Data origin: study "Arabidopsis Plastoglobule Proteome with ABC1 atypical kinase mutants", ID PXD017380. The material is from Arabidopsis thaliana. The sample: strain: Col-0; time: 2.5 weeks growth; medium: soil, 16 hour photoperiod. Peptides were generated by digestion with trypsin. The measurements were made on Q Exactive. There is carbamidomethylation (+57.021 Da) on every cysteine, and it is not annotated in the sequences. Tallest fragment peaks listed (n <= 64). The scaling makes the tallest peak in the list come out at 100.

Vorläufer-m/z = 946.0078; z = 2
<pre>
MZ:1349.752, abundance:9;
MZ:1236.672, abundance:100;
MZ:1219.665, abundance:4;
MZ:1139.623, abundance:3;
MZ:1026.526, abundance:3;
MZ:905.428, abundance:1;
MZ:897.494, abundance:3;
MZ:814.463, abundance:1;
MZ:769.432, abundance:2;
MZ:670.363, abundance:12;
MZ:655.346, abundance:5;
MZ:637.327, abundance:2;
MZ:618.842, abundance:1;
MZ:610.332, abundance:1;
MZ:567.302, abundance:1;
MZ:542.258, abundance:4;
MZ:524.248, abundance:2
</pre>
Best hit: GDLGAQIPLEQVPAAQQR (90%)
PTMs: none | Error: +2.7 ppm | Intensity explained: 98% | Backbone bonds with an ion: 7 of 17 | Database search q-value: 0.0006 | Precursor neutral mass: 1890.001 Da | Order not fixed by the main ion series: G1-Q6, P13-R18
Fragment annotation:
<pre>
MZ:1349.752, abundance:9, annotation:y12;
MZ:1236.672, abundance:100, annotation:y11;
MZ:1219.665, abundance:4, annotation:y11-NH3;
MZ:1139.623, abundance:3, annotation:y10;
MZ:1026.526, abundance:3, annotation:y9;
MZ:905.428, abundance:1, annotation:unassigned;
MZ:897.494, abundance:3, annotation:y8;
MZ:814.463, abundance:1, annotation:unassigned;
MZ:769.432, abundance:2, annotation:y7;
MZ:670.363, abundance:12, annotation:y6;
MZ:655.346, abundance:5, annotation:b7;
MZ:637.327, abundance:2, annotation:b7-H2O;
MZ:618.842, abundance:1, annotation:y11^2;
MZ:610.332, abundance:1, annotation:y11-NH3^2;
MZ:567.302, abundance:1, annotation:unassigned;
MZ:542.258, abundance:4, annotation:b6;
MZ:524.248, abundance:2, annotation:b6-H2O
</pre>